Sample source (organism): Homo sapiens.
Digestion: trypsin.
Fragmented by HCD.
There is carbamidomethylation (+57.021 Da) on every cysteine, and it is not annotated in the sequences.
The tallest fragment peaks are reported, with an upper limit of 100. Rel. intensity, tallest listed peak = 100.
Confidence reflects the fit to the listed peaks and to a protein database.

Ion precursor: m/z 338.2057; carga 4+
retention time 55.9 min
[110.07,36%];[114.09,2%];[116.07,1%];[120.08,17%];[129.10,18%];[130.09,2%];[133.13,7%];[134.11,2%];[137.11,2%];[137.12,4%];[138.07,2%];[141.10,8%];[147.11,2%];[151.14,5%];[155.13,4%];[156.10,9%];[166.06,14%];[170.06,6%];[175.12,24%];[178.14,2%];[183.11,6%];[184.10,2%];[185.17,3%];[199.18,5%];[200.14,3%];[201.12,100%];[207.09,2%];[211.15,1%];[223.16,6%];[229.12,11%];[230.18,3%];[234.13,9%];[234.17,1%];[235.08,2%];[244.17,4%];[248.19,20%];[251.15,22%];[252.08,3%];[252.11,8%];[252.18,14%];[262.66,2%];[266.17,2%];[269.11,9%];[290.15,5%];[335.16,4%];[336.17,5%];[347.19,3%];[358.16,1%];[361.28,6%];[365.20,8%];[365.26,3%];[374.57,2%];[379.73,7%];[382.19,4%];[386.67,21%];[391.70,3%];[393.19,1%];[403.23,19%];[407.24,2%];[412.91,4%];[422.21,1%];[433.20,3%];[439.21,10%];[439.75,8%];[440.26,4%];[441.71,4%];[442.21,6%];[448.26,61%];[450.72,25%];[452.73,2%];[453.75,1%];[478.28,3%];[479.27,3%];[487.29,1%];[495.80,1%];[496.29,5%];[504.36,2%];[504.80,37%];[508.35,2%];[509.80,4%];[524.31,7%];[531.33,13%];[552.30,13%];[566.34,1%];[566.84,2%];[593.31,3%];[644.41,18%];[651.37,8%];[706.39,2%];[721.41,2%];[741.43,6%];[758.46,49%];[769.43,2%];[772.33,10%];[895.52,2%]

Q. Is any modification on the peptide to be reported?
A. No reportable modification.

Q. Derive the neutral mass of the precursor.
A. Subtract 1.00728 from the m/z and multiply the result by 4: 1348.794 Da.

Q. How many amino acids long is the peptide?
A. The peptide is 11 residues long.

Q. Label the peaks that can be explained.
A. y1 at 175.12 | y2 at 290.15 | y3 at 403.23 | y4 at 531.33 | y4 2+ at 266.17 | y5 at 644.41 | y6 at 758.46 | y6 2+ at 379.73 | y7 at 895.52 | y7 2+ at 448.26 | y8 2+ at 504.80 | y9 3+ at 374.57 | y10 3+ at 412.91 | b2 at 229.12 | b6 at 706.39 | y6-NH3 at 741.43 | y7-NH3 2+ at 439.75 | y8-H2O 2+ at 495.80 | y8-NH3 2+ at 496.29 | a2 at 201.12 | int(IH-CO) at 223.16 | int(IH) at 251.15 | int(HN) at 252.11 | int(IHN) at 365.20 | int(IIHN) at 478.28 | imm. H at 110.07

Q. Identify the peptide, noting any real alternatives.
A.
#1 IDIIHNLKLDR	0.99